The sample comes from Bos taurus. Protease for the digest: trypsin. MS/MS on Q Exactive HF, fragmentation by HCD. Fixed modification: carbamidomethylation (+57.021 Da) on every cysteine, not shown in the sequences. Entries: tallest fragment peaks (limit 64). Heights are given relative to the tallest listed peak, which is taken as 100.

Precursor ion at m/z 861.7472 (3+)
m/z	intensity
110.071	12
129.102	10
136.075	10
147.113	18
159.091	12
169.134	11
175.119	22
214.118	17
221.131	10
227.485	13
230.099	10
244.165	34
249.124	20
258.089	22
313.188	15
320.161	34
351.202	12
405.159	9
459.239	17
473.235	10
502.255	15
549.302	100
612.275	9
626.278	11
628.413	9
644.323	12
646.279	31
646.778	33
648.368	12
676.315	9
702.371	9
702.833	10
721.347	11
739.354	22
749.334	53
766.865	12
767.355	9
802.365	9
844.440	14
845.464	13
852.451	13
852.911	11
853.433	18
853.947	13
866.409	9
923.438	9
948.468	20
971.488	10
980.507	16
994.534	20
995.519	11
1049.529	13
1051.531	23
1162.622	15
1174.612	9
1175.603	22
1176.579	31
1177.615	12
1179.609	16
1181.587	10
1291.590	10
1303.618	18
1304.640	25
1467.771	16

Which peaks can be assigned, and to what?
749.33 (b(5)), 646.78 (b(10)^2 isotope), 646.28 (b(10)^2), 1051.53 (y(8)), 739.35 (y(5)), 175.12 (y(1)), 1179.61 (y(9)), 980.51 (y(7)), 313.19 (int LQA), 852.45 (y(6)), 110.07 (immonium H), 766.87 (b(12)^2), 721.35 (a(5)), 626.28 (y(4)), 473.24 (b(7)^2), 136.08 (immonium Y), 702.83 (b(11)^2), 802.37 (b(13)^2), 866.41 (b(14)^2), 612.28 (b(4))

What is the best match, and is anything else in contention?
RYEYHPVCADLQAQILQCYR [0.99]

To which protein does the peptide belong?
MICOS complex subunit MIC19 (CHCHD3, Q5E9D3), residues 176 to 195.

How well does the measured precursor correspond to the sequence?
The calculated value is m/z 861.7459, and the resulting error is +1.5 ppm.

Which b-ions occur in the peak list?
b4, b5, b7, b10, b11, b12, b13 and b14.

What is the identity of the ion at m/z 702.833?
That peak, m/z 702.833, is b(11)^2: the first 11 residues (RYEYHPVCADL), charge 2+.